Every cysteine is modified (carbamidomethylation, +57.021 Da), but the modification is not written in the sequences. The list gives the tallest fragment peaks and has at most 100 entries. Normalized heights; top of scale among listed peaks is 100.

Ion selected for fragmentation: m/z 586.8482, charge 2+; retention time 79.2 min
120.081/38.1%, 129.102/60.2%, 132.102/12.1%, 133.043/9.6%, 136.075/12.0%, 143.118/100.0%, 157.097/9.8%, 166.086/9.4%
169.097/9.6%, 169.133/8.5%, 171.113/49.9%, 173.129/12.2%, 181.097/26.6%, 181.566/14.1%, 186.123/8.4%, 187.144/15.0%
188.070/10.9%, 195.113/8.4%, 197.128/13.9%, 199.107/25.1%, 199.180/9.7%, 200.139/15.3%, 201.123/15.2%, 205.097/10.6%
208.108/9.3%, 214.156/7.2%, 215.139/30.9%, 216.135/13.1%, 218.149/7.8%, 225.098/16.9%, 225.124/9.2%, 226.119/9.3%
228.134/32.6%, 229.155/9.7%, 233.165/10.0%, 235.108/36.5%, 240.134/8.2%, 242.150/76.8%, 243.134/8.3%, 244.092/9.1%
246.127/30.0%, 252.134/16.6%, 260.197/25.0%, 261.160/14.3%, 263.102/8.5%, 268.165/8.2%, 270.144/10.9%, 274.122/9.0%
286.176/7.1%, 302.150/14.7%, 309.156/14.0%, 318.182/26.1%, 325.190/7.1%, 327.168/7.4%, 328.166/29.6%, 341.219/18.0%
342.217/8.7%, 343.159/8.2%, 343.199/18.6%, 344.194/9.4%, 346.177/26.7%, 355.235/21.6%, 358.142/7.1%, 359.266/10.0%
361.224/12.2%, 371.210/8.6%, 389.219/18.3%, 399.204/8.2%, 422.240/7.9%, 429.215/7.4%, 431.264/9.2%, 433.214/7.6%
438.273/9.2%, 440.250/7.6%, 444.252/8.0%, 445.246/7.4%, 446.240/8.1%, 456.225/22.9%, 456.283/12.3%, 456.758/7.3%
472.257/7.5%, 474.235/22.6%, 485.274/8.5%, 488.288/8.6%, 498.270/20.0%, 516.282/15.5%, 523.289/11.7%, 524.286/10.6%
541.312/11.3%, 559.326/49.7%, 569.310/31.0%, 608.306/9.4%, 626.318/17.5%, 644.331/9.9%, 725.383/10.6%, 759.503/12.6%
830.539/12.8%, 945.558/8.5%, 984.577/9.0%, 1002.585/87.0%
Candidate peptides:
#1 AVGDASLTVVKL [high, 99%]
Modifications: none
Calculated mass: 1171.6812 Da
Mass error: +0.5 ppm
Share of listed intensity explained: 23%
From protein: Versican core protein (VCAN, P13611)
Position in protein: 109-120
Species: Homo sapiens
Order taken from the database: A1-V2, S6-V9
Matched peaks:
| m/z | ion |
|---|---|
| 132.102 | y1 |
| 260.197 | y2 |
| 359.266 | y3 |
| 759.503 | y7 |
| 830.539 | y8 |
| 945.558 | y9 |
| 1002.585 | y10 |
| 171.113 | b2 |
| 228.134 | b3 |
| 343.159 | b4 |
| 984.577 | y10-H2O |
| 143.118 | a2 |
| 200.139 | a3 |
| 244.092 | internal GDA |

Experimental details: Material from Homo sapiens was analysed. Protein digestion was performed with chymotrypsin. Instrument: Orbitrap Eclipse; fragmentation: HCD.